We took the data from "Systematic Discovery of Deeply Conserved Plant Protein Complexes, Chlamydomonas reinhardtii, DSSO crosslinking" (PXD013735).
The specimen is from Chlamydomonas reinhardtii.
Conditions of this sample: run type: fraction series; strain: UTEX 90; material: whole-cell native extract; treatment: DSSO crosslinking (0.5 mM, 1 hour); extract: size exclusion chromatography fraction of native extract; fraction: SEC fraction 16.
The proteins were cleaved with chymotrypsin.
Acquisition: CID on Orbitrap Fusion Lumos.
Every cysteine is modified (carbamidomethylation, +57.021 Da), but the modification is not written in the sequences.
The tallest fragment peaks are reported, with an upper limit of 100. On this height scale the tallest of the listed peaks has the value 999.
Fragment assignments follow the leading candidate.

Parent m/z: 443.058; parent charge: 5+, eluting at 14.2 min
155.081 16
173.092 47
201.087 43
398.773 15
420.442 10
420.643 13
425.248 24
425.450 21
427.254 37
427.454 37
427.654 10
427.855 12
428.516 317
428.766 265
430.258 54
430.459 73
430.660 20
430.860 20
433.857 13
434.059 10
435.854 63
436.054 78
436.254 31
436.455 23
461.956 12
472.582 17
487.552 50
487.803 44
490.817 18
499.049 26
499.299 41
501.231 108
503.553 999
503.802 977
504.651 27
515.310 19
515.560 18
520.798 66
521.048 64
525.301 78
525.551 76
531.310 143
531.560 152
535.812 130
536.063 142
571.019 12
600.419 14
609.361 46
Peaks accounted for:
| m/z | ion |
|---|---|
| 600.419 | y(5) |
| 398.773 | y(7) 2+ |
| 490.817 | y(9) 2+ |
| 461.956 | y(12) 3+ |
| 504.651 | y(13) 3+ |
| 571.019 | y(15) 3+ |
| 609.361 | y(16) 3+ |
| 201.087 | b(2) |
| 501.231 | b(5) |
| 472.582 | b(13) 3+ |
| 173.092 | a(2) |
| 430.258 | prec-CH4SO 5+ |
| 430.459 | prec-CH4SO 5+ isotope |
| 430.660 | prec-CH4SO 5+ 2nd isotope |
| 430.860 | prec-CH4SO 5+ 3rd isotope |
Candidates, best first:
1. AEGKDAQKKKM(ox)PSPVKRALL	probable
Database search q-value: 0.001 | Taxon: Chlamydomonas reinhardtii | Precursor neutral mass: 2210.254 Da | Residues whose order the peaks leave open: A1-E2, G3-K4, A6-Q7, K9-M11, P12-S13, P14-V15, K16-L20